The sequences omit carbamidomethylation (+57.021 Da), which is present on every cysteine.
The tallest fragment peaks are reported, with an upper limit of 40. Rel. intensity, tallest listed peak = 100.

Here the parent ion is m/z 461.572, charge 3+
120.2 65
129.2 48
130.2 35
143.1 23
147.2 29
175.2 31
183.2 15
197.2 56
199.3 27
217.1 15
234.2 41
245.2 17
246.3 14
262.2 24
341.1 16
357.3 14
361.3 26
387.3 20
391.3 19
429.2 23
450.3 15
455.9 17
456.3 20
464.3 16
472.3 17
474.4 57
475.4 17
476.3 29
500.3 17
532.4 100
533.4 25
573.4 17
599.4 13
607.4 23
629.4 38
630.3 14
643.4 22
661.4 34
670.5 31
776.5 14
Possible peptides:
1. TRLEEFMTEVK, confident
Modified residues: none; Formula: C60H99N15O20S; Theoretical neutral mass: 1381.6912 Da; Intensity explained: 30%; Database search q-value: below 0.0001; From protein: Isoleucine--tRNA ligase (Nmar_1120, A9A4N8); Species: Nitrosopumilus maritimus; Observed mass: 1381.694 Da; Residues whose order the peaks leave open: T1-E4, T8-V10
Fragment ions: y1+ (147.2), y4+ (476.3), y5+ (607.4), b4+ (500.3), b5+ (629.4), b6+ (776.5), y1-H2O+ (129.2), y3-H2O+ (357.3), a4+ (472.3), parent-H2O+++ (455.9), Imm-F (120.2), b5+ 13C (630.3)

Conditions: Sample from Nitrosopumilus maritimus SCM1. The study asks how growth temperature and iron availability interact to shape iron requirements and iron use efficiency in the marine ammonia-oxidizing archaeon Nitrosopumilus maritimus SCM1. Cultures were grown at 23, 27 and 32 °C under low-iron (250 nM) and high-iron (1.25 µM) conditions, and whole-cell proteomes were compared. Sample details: strain: SCM1; material: whole cells; medium: trace metal clean medium with 1 mM ammonia. The proteins had been digested by trypsin. Spectra from Orbitrap Fusion. Fragments were measured at unit resolution, so match them within 0.5 m/z.